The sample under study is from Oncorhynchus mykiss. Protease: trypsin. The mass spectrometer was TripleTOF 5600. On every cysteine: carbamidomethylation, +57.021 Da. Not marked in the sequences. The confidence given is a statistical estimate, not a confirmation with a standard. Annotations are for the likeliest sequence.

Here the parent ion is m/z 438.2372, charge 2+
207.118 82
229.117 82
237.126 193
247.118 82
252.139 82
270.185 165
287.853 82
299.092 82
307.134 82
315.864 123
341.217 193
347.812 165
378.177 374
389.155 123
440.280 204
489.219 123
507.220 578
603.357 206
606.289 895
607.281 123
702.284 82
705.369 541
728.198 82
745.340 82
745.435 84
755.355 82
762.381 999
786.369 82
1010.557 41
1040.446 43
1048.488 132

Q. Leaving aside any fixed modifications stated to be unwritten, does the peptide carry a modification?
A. The answer is no.

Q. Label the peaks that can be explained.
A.
378.177	y3
507.220	y4
606.289	y5
705.369	y6
762.381	y7
270.185	b3
489.219	y4-H2O
745.340	y7-NH3
229.117	internal VE

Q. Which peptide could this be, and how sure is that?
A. LGVVECAK (confidence 99%)

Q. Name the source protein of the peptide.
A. Peptidase M24 domain-containing protein (GSONMT00054938001, A0A060XGI6), residues 291 to 298; number of other genes with the same peptide: 5.